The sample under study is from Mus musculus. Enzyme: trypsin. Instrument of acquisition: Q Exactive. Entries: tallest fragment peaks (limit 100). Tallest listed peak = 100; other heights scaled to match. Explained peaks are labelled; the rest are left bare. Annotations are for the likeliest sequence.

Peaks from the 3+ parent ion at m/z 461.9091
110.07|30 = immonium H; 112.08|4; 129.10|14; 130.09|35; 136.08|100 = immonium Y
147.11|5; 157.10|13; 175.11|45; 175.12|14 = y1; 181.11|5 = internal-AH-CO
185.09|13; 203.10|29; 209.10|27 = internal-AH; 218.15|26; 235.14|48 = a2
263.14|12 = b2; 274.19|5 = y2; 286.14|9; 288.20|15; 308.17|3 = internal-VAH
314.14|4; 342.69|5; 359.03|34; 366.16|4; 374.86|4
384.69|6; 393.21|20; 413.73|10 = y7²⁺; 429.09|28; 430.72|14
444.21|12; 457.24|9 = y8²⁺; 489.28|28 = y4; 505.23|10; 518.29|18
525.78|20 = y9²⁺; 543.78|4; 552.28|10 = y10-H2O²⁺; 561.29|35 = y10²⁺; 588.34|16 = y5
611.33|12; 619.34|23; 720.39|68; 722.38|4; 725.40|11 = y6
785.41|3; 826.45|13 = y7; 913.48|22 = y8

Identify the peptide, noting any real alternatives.
YVAHSTHVTNVR (0.99)